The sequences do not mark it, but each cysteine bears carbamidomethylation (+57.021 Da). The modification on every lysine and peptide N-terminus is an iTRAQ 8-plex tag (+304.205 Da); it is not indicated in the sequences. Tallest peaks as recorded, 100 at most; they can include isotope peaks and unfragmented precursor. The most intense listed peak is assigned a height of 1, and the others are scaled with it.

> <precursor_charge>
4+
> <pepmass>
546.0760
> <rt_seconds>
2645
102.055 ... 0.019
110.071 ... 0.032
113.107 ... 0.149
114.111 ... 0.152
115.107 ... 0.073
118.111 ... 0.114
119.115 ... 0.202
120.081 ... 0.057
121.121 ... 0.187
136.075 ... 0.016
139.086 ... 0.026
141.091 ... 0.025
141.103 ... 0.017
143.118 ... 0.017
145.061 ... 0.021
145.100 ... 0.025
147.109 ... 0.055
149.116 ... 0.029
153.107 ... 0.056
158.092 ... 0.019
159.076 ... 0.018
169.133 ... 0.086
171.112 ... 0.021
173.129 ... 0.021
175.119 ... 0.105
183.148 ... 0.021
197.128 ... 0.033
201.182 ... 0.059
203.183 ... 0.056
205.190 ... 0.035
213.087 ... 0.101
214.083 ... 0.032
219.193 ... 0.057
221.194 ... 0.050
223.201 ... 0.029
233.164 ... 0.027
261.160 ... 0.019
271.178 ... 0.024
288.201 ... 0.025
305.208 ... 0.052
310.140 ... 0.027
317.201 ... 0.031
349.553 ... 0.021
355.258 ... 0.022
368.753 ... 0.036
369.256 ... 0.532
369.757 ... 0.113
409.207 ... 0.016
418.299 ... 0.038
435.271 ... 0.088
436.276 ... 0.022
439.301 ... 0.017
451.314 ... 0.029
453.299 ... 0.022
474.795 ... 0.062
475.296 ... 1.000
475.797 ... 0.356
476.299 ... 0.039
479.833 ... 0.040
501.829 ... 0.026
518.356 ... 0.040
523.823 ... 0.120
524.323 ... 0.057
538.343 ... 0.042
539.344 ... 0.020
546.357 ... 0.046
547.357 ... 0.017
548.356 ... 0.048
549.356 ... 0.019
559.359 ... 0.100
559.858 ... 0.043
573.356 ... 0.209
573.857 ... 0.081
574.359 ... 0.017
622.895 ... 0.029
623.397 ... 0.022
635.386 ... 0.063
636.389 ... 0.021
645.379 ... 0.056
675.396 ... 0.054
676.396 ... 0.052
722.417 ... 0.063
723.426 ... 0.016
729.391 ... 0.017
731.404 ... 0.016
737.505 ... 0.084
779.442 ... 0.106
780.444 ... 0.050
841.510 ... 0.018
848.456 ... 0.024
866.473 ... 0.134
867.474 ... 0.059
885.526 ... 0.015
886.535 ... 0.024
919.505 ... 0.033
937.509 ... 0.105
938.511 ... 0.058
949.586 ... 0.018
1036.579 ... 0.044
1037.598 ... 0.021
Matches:
- KPDPVVASGSSLFLR, probability 0.99
Chemical formula: C85[13C]14H165N25[15N]2O27
Calculated monoisotopic mass: 2180.2779 Da
Intensity explained: 75%
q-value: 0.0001
Source protein: Metalloendopeptidase (TLL2, A0A452DUH1)
Residues: 860-874
Species: Capra hircus
Order taken from the database: P2-D3
What each peak is:
m/z 475.296: b3^2
m/z 369.256: b1^2
m/z 475.797: b3^2+i
m/z 573.356: b5^2
m/z 119.115: reporter
m/z 121.121: reporter
m/z 114.111: reporter
m/z 113.107: reporter
m/z 866.473: y8
m/z 523.823: b4^2
m/z 118.111: reporter
m/z 369.757: b1^2+i
m/z 779.442: y7
m/z 175.119: y1
m/z 937.509: y9
m/z 213.087: int(PD)
m/z 435.271: y3
m/z 169.133: int(PV-CO)
m/z 737.505: b1
m/z 573.857: b5^2+i
m/z 115.107: reporter
m/z 722.417: y6
m/z 635.386: y5
m/z 867.474: y8+i
m/z 938.511: y9+i
m/z 524.323: b4^2+i
m/z 780.444: y7+i
m/z 548.356: y4
m/z 1036.579: y10
m/z 476.299: b3^2+2i
m/z 919.505: y9-H2O
m/z 197.128: int(PV)
m/z 622.895: b6^2
m/z 233.164: int(LF-CO)
m/z 310.140: int(PDP)
m/z 288.201: y2
m/z 271.178: y2-NH3
m/z 848.456: y8-H2O
m/z 436.276: y3+i
m/z 623.397: b6^2+i
m/z 145.061: int(SG)
m/z 636.389: y5+i
m/z 171.112: int(VA)
m/z 158.092: y1-NH3
m/z 549.356: y4+i
m/z 261.160: int(LF)
m/z 159.076: int(AS)
m/z 949.586: b3
m/z 143.118: int(VA-CO)
m/z 574.359: b5^2+2i
m/z 409.207: int(PDPV)
m/z 723.426: y6+i

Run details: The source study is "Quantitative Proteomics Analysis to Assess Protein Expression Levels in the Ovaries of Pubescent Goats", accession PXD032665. Sample origin: Capra hircus. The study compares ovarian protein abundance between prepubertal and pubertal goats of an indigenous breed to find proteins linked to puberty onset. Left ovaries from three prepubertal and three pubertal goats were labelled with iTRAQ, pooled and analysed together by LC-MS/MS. Recorded for this sample: strain: Anhui white goat; material: ovary; itraq mix: prepubertal and pubertal ovaries. The proteins were cleaved with trypsin. The instrument in this experiment was Q Exactive HF.